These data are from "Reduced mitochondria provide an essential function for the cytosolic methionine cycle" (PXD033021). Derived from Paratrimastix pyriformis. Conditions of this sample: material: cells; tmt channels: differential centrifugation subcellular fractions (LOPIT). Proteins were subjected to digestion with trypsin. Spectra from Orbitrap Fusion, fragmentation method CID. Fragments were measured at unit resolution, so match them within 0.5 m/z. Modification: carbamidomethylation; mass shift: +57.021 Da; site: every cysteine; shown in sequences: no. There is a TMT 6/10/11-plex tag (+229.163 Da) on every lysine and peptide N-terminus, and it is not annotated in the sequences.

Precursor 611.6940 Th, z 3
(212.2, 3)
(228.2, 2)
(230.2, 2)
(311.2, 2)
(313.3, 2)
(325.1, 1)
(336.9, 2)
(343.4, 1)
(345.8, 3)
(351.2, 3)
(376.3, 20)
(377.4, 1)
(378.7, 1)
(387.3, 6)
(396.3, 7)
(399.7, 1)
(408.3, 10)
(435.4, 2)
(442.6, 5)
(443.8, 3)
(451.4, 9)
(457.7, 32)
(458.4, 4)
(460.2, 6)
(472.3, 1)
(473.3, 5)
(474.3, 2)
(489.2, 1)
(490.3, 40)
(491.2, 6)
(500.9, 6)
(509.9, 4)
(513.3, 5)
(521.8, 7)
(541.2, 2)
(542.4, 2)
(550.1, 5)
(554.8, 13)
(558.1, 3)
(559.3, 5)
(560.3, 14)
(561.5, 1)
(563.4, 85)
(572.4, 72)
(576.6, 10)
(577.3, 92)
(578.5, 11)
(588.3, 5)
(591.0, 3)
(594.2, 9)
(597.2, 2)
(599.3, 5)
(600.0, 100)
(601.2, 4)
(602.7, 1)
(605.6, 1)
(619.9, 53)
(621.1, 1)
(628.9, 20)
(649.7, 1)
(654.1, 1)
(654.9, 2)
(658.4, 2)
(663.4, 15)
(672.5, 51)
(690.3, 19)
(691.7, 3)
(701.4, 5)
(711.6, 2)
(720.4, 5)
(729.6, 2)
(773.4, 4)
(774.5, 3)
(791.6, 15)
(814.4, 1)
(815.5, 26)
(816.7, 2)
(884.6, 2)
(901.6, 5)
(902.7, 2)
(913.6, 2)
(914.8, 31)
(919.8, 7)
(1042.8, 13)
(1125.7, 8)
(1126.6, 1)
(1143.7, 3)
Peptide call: LMNLNVQTLSNK
Confidence in the match: firm
Other possibilities: none close
Modifications: only the fixed ones | Chemical formula: C74[13C]8H143N19[15N]2O23S | Monoisotopic mass: 1832.0595 Da | Matched intensity: 72% | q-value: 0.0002 | From protein: Uncharacterized protein (PAPYR_5406, A0ABQ8UI14) | Measured neutral mass: 1832.060 Da
Ion assignments:
345.8	y4^2+
376.3	y1
377.4	y1 isotope
396.3	y5^2+
408.3	b5^2+
451.4	y6-H2O^2+
457.7	b6^2+
460.2	y6^2+
473.3	y2-NH3
490.3	y2
491.2	y2 isotope
509.9	y7^2+
521.8	b7^2+
560.3	a3 or y3-NH3
563.4	b8-H2O^2+
572.4	b8^2+
577.3	y3
578.5	y3 isotope
588.3	b3
619.9	b9-H2O^2+
628.9	b9^2+
663.4	b10-H2O^2+
672.5	b10^2+
690.3	y4
701.4	b4
729.6	b11^2+
791.6	y5
815.5	b5
914.8	b6
1042.8	b7
1125.7	b8-H2O
1126.6	b8-H2O isotope
1143.7	b8